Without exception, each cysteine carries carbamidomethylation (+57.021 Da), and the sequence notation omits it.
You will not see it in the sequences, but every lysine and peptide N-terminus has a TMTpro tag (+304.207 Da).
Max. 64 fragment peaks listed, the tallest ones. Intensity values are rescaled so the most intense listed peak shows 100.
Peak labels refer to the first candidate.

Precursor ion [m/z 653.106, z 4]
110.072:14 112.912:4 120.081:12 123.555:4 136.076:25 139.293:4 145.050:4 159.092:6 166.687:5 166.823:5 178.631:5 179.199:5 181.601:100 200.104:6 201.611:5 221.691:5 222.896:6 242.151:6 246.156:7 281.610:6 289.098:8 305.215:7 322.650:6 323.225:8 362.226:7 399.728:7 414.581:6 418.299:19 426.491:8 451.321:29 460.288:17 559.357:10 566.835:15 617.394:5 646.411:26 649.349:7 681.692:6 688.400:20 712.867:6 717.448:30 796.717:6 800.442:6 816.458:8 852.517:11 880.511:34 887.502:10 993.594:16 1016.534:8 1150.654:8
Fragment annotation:
246.16	y2 +AR
460.29	y4 +TI
559.36	y5 +V
688.40	y6 +E
816.46	y7 +Q
887.50	y8 +A
1016.53	y9 +E
418.30	b1 +L
646.41	b3 +ID
717.45	b4 +A
880.51	b5 +Y
993.59	b6 +I
399.73	y7-H2O++
852.52	a5
200.10	int(QA)
242.15	int(IQ)
289.10	int(QC)
136.08	immonium Y
305.22	cleaved tag
Peptide: LIDAYIIQCQAEAQEVTIAR
Conf.: 99%
Modifications: only the fixed ones
Chemical formula: C108[13C]7H190N28[15N]2O36S
Backbone bonds with an ion: 12 of 19
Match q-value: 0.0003
Protein's organism: Mus musculus
Precursor neutral mass: 2608.395 Da
Order taken from the database: I2-D3, I7-A11, T17-I18, A19-R20

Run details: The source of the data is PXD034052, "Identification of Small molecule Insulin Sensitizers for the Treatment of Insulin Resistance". The sample is from Mus musculus. Sample details: multiplex: pooled TMTpro-16plex channels of mixed experimental conditions. The peptides come from proteins digested with trypsin. Instrument used: Orbitrap Eclipse. Fragmentation used: HCD.